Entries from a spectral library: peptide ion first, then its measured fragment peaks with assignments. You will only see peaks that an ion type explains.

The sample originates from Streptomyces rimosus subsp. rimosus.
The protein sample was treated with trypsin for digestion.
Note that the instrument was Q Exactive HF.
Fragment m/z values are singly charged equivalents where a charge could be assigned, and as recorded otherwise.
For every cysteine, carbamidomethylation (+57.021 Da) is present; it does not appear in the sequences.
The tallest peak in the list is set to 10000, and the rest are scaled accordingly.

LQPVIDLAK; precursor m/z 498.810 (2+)
70.0661 (I=3347) [imm P]
72.0817 (I=3486) [imm V]
84.0453 (I=688) [imm Q-NH3]
84.0817 (I=787) [imm K-NH3]
86.0973 (I=10000) [imm L/I]
101.0717 (I=624) [imm Q]
129.1028 (I=1219) [y1-H2O]
130.0861 (I=294) [y1-NH3]
147.1135 (I=598) [y1]
201.1240 (I=407) [y2-NH3]
225.1238 (I=501) [b2-NH3]
242.1507 (I=735) [b2]
310.2134 (I=260) [internal-PVI]
425.2409 (I=766) [internal-PVID]
446.2632 (I=236) [y4]
559.3506 (I=466) [y5]
755.4686 (I=1781) [y7]
Est. probability: 95%

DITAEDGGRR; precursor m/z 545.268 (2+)
86.0972 (I=5605) [imm L/I]
112.0875 (I=2270) [imm R-NH3]
145.0973 (I=1388) [internal-TA-CO]
155.0818 (I=558) [internal-TA-H2O]
157.1081 (I=624) [y1-H2O]
158.0927 (I=1177) [y1-NH3]
173.0919 (I=1375) [internal-TA]
175.1194 (I=8873) [y1]
201.1239 (I=9909) [a2]
229.1184 (I=4111) [b2]
280.6487 (I=1562) [y5++]
312.1563 (I=1505) [b3-H2O]
330.1660 (I=1426) [b3]
345.1706 (I=537) [y6++]
380.6897 (I=563) [y7++]
383.1931 (I=1334) [b4-H2O]
428.2363 (I=1013) [y4-NH3]
445.2633 (I=2780) [y4]
543.2646 (I=954) [y5-NH3]
560.2927 (I=677) [y5]
672.3113 (I=1916) [y6-NH3]
689.3361 (I=556) [y6]
743.3462 (I=1572) [y7-NH3]
760.3692 (I=597) [y7]
843.4047 (I=662) [y8-H2O]
844.3908 (I=2818) [y8-NH3]
861.4189 (I=6245) [y8]
974.5034 (I=10000) [y9]
Est. probability: 99%